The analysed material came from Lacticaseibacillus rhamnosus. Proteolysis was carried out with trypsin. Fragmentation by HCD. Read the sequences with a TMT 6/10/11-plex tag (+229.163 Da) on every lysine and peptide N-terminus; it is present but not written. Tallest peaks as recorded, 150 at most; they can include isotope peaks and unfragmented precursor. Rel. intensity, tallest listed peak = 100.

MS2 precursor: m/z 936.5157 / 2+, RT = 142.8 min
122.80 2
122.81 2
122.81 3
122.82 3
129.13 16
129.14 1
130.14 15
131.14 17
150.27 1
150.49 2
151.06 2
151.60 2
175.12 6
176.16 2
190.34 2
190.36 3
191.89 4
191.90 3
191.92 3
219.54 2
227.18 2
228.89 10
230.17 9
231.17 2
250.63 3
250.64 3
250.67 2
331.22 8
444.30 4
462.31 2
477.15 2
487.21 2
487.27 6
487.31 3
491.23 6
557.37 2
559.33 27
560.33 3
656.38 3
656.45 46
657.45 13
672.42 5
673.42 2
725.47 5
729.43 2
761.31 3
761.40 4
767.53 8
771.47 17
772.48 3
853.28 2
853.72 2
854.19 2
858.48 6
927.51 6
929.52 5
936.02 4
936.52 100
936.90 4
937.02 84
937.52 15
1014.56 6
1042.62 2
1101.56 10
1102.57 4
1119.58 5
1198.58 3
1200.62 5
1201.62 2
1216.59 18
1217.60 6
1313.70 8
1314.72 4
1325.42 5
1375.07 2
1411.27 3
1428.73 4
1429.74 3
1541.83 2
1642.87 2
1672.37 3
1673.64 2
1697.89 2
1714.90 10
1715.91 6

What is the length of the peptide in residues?
Residues: 16.

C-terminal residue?
Arginine [R].

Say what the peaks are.
175.12 (y1), 557.37 (y5), 656.45 (y6), 771.47 (y7), 1014.56 (y10), 1200.62 (y12), 1313.70 (y13), 1428.73 (y14), 1541.83 (y15), 331.22 (b1), 444.30 (b2), 559.33 (b3), 672.42 (b4), 729.43 (b5), 858.48 (b6), 929.52 (b7), 1101.56 (b9), 1216.59 (b10), 1198.58 (b10-H2O), 927.51 (p-H2O 2+), 936.52 (p 2+), 227.18 (int. LL), 230.17 (tag ion), 129.13 (tag reporter), 129.14 (tag reporter), 130.14 (tag reporter), 131.14 (tag reporter), 231.17 (tag ion 13C), 560.33 (b3 13C), 657.45 (y6 13C), 673.42 (b4 13C), 772.48 (y7 13C), 937.02 (p 2+ 13C), 937.52 (p 2+ 13C2), 1102.57 (b9 13C), 1201.62 (y12 13C), 1217.60 (b10 13C), 1314.72 (y13 13C), 1429.74 (y14 13C)

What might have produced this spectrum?
TLDLGEAGDN(deam)VGVLLR - very high

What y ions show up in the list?
y1, y5, y6, y7, y10, y12, y13, y14 and y15.

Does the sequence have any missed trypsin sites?
There are none.